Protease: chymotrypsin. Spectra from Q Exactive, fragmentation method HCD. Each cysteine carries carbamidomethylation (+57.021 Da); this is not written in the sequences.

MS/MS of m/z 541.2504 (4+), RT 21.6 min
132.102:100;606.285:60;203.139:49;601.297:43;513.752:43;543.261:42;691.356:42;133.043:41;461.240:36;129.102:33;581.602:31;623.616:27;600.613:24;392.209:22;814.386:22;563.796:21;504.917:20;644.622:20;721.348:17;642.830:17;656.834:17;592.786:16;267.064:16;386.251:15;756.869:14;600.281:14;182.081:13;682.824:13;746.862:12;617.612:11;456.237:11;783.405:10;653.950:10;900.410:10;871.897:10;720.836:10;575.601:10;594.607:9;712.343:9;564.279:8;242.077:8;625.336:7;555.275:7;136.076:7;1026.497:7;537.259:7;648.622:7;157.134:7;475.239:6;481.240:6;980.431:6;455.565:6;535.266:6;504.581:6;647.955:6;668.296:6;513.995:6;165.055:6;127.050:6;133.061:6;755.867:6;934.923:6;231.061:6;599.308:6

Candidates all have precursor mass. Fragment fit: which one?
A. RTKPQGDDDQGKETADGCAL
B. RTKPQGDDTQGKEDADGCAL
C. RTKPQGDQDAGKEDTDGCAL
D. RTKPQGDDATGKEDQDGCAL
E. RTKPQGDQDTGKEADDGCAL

The answer is E, RTKPQGDQDTGKEADDGCAL. Match counts for b and y ions: 13 for A, 18 for B, 16 for C, 14 for D and 23 for E.

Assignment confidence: secure
Fragment assignments: y1 at 132.10 | imm(C(cam)) at 133.04 | y2 at 203.14 | int DD at 231.06 | b3 at 386.25 | b7 2+ at 392.21 | b8 2+ at 456.24 | b13 3+ at 481.24 | b14 3+ at 504.92 | b9 2+ at 513.75 | b15 3+ at 543.26 | b10-H2O 2+ at 555.28 | b10 2+ at 564.28 | b16 3+ at 581.60 | b11 2+ at 592.79 | b17 3+ at 600.61 | b18 3+ at 653.95 | b12 2+ at 656.83 | b13-H2O 2+ at 712.34 | b13 2+ at 721.35 | b14 2+ at 756.87 | b7 at 783.41 | b15 2+ at 814.39 | b16 2+ at 871.90 | b17 2+ at 900.41 | b18 2+ at 980.43 | b9 at 1026.50